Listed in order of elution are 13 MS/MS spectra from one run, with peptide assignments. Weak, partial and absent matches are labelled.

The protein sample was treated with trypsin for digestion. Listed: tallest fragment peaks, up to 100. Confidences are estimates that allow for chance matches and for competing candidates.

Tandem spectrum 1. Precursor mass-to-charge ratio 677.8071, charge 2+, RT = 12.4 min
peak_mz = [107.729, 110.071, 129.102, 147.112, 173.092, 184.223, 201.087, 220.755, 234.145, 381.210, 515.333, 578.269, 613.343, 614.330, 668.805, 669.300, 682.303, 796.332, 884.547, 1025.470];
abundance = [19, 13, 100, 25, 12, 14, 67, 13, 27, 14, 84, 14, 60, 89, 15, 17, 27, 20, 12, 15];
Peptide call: AEETKNGDEFSK
Certainty: 95%
Also possible: none
Interpreted peaks:
129.102  y1-18
147.112  y1
173.092  a2
201.087  b2
234.145  y2
381.210  y3
668.805  precursor-18(2+)
669.300  precursor-17(2+)
682.303  y6
796.332  y7
1025.470  y9

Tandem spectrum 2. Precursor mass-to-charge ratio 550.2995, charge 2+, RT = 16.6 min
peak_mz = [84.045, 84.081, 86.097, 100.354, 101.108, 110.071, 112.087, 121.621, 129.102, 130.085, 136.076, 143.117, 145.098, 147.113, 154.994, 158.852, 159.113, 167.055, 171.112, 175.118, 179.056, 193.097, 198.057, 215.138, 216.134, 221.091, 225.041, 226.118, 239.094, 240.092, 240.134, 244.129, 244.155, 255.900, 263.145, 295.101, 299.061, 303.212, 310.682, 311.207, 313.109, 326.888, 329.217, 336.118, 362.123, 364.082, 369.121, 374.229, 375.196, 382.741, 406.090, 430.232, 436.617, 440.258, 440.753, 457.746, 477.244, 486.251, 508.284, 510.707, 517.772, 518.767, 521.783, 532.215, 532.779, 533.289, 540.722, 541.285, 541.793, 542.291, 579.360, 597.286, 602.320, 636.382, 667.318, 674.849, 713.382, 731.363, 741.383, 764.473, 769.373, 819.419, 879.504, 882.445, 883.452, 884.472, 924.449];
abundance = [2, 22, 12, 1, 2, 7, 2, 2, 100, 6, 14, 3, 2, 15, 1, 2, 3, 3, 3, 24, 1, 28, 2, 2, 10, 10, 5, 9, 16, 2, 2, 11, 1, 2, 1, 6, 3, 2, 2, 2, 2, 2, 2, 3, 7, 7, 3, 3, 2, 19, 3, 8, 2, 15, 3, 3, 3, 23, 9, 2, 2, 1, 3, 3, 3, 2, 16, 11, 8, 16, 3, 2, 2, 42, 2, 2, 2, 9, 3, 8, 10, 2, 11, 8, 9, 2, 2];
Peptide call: GYDKGYLRK
Certainty: 95%
Also possible: none
Interpreted peaks:
84.081  immonium K-17
86.097  immonium L/I
101.108  immonium K
112.087  immonium R-17
129.102  y1-18
130.085  y1-17
136.076  immonium Y
147.113  y1
193.097  a2
221.091  b2
303.212  y2
336.118  b3
374.229  y6-17(2+)
382.741  y6(2+)
440.258  y7(2+)
477.244  b8(2+)
521.783  y8(2+)
579.360  y4
636.382  y5
764.473  y6
879.504  y7

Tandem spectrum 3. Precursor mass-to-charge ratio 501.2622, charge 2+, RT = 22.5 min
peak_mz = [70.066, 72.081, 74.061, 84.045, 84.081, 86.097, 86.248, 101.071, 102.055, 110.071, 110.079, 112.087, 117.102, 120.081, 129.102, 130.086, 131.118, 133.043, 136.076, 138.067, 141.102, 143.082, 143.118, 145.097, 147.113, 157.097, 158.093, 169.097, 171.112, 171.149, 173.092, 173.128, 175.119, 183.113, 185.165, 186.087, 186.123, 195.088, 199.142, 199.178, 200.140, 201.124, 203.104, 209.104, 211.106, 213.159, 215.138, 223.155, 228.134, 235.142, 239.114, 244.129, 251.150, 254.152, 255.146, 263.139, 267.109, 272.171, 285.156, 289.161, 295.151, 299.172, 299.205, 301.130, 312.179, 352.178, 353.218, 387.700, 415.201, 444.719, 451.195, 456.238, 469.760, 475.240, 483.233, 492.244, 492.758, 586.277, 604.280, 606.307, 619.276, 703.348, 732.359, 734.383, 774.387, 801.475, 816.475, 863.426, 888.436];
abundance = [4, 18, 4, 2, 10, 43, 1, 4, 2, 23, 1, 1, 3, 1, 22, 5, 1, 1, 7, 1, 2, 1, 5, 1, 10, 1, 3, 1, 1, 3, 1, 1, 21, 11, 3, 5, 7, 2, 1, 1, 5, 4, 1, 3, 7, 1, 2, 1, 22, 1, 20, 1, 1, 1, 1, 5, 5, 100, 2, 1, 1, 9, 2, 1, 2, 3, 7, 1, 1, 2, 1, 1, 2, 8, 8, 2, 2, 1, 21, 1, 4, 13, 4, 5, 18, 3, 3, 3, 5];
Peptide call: LNAVEYHR
Certainty: 95%
Also possible: none
Interpreted peaks:
72.081  immonium V
84.045  immonium E-18
86.097  immonium L/I
102.055  immonium E
110.071  immonium H
112.087  immonium R-17
136.076  immonium Y
143.118  int. AV-28
158.093  y1-17
171.112  int. AV
175.119  y1
186.087  int. NA
200.140  a2
211.106  b2-17
228.134  b2
285.156  int. NAV
295.151  y2-17
299.172  b3
301.130  int. YH
312.179  y2
352.178  y5(2+)
387.700  y6(2+)
444.719  y7(2+)
475.240  y3
586.277  y4-18
604.280  y4
703.348  y5
774.387  y6
888.436  y7

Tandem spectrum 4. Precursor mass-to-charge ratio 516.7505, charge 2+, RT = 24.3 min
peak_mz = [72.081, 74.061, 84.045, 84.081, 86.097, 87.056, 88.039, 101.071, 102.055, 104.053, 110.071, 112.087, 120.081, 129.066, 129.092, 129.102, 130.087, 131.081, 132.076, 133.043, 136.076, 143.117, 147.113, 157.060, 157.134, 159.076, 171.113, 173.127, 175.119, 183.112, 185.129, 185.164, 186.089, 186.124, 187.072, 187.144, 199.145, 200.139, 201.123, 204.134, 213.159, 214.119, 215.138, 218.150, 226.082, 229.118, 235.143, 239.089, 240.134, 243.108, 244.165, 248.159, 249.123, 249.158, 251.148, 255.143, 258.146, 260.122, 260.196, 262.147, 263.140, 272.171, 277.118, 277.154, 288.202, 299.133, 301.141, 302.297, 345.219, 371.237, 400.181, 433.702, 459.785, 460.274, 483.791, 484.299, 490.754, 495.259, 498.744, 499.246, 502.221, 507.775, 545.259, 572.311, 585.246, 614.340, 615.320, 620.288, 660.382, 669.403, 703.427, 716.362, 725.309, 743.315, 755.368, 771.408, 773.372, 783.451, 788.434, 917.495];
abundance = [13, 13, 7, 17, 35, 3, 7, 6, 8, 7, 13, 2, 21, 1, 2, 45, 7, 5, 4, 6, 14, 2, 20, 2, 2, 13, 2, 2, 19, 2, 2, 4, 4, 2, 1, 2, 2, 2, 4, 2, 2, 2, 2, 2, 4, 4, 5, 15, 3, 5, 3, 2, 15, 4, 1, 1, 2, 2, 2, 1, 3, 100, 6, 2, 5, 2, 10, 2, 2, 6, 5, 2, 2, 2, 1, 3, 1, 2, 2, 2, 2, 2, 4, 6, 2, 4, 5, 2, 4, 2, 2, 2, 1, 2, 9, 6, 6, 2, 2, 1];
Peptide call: no peptide assigned

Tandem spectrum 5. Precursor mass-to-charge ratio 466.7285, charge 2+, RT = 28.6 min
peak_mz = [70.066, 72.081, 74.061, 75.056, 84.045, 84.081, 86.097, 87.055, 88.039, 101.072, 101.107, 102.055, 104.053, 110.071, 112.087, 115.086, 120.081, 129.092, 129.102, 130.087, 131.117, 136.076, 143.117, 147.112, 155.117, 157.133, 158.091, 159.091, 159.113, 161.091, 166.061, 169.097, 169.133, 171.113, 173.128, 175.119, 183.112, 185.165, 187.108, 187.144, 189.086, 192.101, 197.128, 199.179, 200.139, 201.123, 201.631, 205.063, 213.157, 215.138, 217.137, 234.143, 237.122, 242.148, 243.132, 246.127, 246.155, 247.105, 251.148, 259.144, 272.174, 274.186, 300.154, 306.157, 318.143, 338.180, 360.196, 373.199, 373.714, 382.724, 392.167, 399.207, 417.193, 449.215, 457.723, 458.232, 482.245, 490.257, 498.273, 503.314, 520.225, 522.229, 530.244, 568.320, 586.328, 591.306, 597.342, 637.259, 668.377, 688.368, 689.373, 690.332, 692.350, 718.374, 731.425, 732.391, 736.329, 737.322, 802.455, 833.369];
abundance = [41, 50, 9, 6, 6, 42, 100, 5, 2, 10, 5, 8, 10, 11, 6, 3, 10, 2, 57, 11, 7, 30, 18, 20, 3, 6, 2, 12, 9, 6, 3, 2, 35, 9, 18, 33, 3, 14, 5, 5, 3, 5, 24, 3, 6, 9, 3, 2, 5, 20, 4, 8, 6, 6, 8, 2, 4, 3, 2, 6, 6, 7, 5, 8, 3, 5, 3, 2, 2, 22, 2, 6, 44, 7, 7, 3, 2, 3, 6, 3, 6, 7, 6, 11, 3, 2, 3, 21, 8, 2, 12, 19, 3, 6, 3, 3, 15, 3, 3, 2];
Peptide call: unidentified

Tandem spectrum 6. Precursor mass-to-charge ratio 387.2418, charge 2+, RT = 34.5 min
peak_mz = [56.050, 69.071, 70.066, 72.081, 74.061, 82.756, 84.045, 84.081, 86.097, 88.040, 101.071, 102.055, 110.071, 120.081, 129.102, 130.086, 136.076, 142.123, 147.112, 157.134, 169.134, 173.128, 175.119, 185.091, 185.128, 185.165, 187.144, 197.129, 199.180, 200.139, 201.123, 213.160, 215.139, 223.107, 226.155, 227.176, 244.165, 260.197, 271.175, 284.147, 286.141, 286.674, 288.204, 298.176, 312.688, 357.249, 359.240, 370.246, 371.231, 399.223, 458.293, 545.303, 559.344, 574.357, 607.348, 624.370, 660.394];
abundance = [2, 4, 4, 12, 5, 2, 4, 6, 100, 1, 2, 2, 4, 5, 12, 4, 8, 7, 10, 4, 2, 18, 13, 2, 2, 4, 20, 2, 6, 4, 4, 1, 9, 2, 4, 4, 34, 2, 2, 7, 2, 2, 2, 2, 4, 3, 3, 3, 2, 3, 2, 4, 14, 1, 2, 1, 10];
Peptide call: ITTTLPK
Certainty: 95%
Also possible: none
Interpreted peaks:
70.066  immonium P
74.061  immonium T
84.081  immonium K-17
86.097  immonium L/I
129.102  y1-18
130.086  y1-17
147.112  y1
187.144  a2
197.129  b2-18
215.139  b2
226.155  y2-18
244.165  y2
298.176  b3-18
357.249  y3
399.223  b4-18
458.293  y4
559.344  y5
660.394  y6

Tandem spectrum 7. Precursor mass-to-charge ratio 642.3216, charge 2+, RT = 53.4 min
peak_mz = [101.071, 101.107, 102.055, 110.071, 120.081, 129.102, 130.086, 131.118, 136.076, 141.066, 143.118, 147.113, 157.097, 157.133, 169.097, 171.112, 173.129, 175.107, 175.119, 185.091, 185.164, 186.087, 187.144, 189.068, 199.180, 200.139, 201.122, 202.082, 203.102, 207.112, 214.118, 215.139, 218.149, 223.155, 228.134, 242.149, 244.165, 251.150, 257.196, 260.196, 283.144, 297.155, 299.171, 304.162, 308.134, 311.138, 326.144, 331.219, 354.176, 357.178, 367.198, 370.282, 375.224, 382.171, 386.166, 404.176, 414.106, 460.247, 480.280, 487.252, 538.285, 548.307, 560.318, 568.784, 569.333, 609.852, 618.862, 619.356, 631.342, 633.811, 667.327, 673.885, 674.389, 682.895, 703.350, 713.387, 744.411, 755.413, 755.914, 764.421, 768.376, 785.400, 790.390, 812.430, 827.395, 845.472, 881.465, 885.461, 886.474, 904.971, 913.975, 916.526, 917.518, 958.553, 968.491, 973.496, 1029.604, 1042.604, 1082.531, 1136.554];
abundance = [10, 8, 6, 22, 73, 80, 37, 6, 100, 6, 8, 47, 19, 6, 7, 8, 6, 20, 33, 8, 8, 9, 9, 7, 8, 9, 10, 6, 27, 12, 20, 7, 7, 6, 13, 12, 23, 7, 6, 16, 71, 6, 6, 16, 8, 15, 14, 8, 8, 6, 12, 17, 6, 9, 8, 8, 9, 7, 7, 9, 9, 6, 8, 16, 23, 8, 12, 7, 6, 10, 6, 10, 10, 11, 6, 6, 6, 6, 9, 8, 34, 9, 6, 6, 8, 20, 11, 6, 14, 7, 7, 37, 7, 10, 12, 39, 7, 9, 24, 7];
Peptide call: unknown

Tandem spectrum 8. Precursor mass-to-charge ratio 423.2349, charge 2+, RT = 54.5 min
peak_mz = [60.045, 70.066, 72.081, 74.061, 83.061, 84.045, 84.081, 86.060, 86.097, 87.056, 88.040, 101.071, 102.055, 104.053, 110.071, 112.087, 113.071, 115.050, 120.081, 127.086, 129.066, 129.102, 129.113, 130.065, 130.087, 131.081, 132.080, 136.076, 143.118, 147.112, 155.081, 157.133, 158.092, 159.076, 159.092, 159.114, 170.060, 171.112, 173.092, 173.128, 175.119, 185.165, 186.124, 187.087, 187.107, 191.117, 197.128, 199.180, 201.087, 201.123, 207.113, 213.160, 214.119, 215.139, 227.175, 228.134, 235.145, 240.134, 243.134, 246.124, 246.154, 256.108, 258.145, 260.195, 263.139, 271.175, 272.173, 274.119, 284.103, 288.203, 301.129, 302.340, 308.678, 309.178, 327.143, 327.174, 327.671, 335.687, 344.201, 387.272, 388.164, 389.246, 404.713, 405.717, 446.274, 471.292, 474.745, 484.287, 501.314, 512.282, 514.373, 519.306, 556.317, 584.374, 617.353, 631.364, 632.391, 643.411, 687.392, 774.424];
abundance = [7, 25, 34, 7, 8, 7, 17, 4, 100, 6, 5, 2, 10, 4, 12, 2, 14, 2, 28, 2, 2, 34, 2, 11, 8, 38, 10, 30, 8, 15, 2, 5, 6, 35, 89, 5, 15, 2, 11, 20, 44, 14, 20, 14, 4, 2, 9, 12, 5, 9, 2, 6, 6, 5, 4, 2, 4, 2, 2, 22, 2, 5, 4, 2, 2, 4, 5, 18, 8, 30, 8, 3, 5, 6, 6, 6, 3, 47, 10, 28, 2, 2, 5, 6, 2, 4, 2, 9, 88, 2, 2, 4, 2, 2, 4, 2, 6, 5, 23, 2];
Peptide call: ASWNVIR
Certainty: 95%
Also possible: none
Interpreted peaks:
60.045  immonium S
72.081  immonium V
86.097  immonium L/I
87.056  immonium N
112.087  immonium R-17
129.113  immonium R
131.081  a2
158.092  y1-17
159.076  b2
159.092  immonium W
175.119  y1
185.165  int. VI-28
186.124  int. NV-28
213.160  int. VI
214.119  int. NV
246.124  int. SW-28
256.108  int. SW-18
271.175  y2-17
274.119  int. SW
288.203  y2
301.129  int. WN
327.143  b3-18
335.687  y5-17(2+)
344.201  y5(2+)
387.272  y3
388.164  int. SWN
484.287  y4-17
501.314  y4
687.392  y5
774.424  y6

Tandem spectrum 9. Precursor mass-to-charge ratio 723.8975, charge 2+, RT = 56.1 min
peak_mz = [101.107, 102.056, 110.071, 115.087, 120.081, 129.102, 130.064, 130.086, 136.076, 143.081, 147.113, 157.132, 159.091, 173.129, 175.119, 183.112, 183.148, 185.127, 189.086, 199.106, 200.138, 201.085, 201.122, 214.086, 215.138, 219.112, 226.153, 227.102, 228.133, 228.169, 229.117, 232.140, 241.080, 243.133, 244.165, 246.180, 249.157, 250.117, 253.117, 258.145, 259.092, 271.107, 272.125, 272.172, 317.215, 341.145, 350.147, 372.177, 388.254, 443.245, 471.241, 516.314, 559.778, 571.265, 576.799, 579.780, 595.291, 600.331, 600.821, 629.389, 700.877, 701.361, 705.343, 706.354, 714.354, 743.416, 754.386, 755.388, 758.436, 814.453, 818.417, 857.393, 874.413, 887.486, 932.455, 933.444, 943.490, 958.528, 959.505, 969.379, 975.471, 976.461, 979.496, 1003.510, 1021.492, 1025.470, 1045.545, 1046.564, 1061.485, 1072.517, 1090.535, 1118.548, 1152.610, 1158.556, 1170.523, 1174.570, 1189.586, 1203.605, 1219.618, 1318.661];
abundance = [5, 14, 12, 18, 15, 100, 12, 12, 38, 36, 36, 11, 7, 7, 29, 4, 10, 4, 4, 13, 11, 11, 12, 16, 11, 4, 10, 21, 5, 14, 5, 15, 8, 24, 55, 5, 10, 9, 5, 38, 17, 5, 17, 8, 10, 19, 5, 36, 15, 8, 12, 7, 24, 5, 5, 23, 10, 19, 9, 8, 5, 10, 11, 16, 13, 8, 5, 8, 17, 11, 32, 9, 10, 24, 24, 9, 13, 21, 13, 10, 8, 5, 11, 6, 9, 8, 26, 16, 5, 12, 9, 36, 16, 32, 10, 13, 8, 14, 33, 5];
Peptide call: unknown
Some peaks fit a peptide that may have been co-isolated: AAEESAEELQAAVK (2+, m/z 723.37): b2 143.081, y1 147.113, y2 246.180, b3 272.125, y4 388.254, y5 516.314, y7 758.436, y8 887.486

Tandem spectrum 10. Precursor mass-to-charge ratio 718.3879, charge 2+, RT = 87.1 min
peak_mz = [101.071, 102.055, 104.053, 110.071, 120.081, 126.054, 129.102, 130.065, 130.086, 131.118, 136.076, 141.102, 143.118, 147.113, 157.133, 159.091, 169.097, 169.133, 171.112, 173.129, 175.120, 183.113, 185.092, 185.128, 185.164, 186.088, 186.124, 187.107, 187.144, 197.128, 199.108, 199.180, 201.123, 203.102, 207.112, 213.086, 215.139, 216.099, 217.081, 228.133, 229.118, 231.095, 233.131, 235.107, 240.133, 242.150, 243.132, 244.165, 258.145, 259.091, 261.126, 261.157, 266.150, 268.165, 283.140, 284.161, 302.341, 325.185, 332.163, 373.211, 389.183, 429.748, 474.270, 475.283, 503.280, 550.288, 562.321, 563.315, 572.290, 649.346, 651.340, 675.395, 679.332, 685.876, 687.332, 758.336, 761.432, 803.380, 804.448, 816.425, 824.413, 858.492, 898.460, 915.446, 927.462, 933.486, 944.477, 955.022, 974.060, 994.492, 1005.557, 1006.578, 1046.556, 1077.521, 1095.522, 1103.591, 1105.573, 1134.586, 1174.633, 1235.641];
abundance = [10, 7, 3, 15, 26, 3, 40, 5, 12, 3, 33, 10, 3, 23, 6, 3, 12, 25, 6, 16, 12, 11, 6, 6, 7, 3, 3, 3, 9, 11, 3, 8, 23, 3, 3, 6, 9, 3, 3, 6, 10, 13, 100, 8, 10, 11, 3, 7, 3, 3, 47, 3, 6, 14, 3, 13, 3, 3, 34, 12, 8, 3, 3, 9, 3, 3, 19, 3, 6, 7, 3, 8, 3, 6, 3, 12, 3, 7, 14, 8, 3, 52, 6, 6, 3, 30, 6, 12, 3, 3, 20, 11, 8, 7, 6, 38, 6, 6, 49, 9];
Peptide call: VTTEFPTTGLLEK
Certainty: 90%
Also possible: none
Interpreted peaks:
102.055  immonium E
120.081  immonium F
129.102  y1-18
130.086  y1-17
147.113  y1
173.129  a2
183.113  b2-18
201.123  b2
258.145  y2-18
284.161  b3-18
429.748  y8(2+)
503.280  y9(2+)
761.432  y7
858.492  y8
1005.557  y9
1134.586  y10
1235.641  y11
Apparently also in the isolation window: M[+15.9949]IAGLEEISGGTLK (2+, m/z 717.88): b2 261.126, b3 332.163, b4 389.183, y5 475.283, y6 562.321, y7 675.395, y9 933.486, y11 1103.591, y12 1174.633

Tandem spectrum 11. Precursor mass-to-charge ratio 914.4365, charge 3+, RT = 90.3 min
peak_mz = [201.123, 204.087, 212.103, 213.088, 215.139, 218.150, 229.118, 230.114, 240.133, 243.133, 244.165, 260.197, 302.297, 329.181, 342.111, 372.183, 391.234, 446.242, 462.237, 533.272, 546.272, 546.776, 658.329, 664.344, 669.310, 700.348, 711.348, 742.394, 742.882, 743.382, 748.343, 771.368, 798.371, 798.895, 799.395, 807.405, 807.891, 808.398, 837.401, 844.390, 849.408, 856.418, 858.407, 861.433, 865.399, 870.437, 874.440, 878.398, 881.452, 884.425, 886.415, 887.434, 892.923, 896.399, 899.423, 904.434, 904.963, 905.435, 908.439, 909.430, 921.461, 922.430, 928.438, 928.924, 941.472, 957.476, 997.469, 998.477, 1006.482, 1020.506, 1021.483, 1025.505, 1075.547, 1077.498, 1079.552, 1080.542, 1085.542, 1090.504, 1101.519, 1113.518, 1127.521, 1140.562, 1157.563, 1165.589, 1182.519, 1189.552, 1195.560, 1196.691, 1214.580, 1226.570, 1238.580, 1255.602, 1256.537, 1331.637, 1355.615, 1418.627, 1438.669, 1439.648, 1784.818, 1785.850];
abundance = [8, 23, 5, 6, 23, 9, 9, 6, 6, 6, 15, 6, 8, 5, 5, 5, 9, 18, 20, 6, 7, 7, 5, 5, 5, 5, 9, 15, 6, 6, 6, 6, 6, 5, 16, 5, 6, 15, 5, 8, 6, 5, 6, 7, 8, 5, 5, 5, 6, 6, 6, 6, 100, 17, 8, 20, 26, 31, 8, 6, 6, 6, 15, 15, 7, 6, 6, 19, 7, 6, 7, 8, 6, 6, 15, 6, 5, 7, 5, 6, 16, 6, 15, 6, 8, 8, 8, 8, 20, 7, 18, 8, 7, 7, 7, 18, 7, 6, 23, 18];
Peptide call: ISQAATQWAPPTAYQEGMVGPHWSK
Certainty: 90%
Also possible: none
Interpreted peaks:
201.123  b2
329.181  b3
372.183  int. QAAT
462.237  y8-18(2+)
700.348  b7
711.348  y6
844.390  y15(2+)
884.425  y16-17(2+)
892.923  y16(2+)
908.439  precursor-18(3+)
928.438  y17(2+)
941.472  y8
957.476  b9
998.477  y9
1021.483  y18(2+)
1127.521  y10
1238.580  y11-17
1255.602  y11
1418.627  y12
1784.818  y16

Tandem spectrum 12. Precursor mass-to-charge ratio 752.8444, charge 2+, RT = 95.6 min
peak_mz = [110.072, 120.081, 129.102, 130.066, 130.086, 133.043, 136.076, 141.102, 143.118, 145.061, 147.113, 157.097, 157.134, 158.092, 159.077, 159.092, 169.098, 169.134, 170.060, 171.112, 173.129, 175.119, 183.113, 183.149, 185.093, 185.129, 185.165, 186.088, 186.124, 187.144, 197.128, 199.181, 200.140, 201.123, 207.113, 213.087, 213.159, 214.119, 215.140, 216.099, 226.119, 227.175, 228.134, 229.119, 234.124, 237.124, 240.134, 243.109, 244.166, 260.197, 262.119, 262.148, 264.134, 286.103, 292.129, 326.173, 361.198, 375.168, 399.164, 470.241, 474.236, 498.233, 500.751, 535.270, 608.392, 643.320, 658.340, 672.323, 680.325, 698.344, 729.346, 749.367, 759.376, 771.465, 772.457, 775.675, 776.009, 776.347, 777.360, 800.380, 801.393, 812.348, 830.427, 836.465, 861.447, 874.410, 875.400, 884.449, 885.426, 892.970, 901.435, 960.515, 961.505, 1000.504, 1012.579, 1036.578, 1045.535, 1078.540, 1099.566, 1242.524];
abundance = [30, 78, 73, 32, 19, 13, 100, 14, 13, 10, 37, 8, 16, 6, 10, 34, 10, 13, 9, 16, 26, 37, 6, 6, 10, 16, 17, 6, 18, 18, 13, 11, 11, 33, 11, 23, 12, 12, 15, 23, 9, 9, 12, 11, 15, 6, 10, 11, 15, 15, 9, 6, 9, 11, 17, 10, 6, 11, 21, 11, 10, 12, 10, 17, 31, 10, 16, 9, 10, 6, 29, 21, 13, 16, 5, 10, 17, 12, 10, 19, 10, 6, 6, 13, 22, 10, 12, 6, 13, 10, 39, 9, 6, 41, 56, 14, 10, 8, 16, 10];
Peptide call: not identified

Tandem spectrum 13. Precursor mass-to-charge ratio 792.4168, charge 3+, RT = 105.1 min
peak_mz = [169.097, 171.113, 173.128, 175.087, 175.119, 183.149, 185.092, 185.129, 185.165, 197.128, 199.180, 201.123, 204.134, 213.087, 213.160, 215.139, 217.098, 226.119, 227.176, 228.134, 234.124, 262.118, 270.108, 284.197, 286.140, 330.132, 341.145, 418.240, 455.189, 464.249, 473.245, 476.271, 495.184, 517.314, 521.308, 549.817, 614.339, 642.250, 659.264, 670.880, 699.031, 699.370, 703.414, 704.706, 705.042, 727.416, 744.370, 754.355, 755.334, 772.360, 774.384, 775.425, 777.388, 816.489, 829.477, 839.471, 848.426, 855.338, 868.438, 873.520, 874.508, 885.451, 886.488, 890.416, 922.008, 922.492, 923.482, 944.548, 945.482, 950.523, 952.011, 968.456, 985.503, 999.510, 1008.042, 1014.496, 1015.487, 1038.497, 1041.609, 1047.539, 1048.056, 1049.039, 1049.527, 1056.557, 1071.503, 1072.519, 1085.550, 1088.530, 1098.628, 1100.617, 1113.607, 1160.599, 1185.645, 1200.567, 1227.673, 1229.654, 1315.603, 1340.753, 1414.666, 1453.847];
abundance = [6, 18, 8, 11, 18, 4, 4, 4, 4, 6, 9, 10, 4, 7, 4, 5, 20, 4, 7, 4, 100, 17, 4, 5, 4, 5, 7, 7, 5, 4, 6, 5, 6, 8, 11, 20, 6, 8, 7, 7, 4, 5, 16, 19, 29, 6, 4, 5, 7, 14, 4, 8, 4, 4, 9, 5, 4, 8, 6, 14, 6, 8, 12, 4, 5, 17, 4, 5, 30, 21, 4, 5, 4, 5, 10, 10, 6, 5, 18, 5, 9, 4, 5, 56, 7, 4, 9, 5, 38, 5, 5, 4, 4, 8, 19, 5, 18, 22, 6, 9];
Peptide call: unassigned